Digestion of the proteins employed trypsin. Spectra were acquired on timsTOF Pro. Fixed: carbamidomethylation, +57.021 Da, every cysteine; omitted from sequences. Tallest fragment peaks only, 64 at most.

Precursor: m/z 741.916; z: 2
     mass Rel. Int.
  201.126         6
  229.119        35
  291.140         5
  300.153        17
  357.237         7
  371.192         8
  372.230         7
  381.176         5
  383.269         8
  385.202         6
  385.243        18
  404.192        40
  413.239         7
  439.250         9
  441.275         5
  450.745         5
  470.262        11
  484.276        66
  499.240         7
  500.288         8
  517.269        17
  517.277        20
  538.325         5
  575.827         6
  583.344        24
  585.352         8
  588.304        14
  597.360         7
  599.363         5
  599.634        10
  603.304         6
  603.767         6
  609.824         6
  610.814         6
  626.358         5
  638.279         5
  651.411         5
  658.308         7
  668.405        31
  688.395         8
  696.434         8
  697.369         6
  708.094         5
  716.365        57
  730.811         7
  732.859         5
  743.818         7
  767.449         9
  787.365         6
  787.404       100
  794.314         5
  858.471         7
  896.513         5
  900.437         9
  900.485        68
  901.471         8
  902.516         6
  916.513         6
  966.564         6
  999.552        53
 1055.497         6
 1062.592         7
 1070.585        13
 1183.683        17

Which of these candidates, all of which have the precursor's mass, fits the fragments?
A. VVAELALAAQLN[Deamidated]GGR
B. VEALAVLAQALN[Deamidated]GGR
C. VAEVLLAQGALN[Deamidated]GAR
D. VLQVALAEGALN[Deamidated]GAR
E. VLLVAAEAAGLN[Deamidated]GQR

B fits best.

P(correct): 90%
Peak labels: a2+ at 201.126, b2+ at 229.119, b3+ at 300.153, a4+ at 385.243, y4+ at 404.192, b4+ at 413.239, y9++ at 450.745, b5+ at 484.276, y10++ at 500.288, y5+ at 517.277, b6+ at 583.344, y6+ at 588.304, b7+ at 696.434, y7+ at 716.365, y8+ at 787.404, y9+ at 900.485, b10+ at 966.564, y10+ at 999.552, y11+ at 1070.585, y12+ at 1183.683